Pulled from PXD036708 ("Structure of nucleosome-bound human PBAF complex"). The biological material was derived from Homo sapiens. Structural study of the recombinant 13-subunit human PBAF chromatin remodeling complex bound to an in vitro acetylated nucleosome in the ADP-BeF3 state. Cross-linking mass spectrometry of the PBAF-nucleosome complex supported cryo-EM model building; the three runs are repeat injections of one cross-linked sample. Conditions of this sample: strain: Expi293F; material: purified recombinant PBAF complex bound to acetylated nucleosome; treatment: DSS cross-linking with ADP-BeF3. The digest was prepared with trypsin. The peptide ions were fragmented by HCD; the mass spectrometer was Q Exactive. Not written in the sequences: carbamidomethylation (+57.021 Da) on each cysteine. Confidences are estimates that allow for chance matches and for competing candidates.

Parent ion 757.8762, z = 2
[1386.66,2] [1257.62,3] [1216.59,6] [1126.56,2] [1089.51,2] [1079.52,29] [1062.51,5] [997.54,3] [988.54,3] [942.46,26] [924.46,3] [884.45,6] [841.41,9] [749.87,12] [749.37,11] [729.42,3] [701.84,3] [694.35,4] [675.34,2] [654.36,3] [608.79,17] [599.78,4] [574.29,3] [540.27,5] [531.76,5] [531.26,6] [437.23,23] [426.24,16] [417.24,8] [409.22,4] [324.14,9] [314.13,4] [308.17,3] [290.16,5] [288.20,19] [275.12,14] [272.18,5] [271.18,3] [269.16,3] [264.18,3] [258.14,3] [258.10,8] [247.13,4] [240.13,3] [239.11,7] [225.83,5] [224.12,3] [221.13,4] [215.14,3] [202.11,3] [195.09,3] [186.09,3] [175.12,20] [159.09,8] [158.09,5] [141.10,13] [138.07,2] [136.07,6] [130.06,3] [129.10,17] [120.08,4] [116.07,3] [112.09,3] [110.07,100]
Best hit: KEMEITEVEPPGR (secure, 99%)
Chemical formula: C64H107N17O23S
Calculated monoisotopic mass: 1513.7446 Da
From protein: Bromodomain-containing protein 7 (BRD7, Q9NPI1)
Taxon: Homo sapiens
Specificity: one end was not made by the enzyme
Order not shown by the fragments: T6-E7, V8-E9, P10-G12
Peak identities: 942.46 (b8-H2O), 175.12 (y1), 426.24 (y4), 749.37 (precursor-NH3^2), 884.45 (y8), 158.09 (y1-NH3), 409.22 (y4-NH3), 997.54 (y9), 1257.62 (y11), 240.13 (b2-H2O), 112.09 (Imm-R-NH3), 258.14 (b2), 654.36 (y6), 1386.66 (y12), 1089.51 (b9), 1126.56 (y10)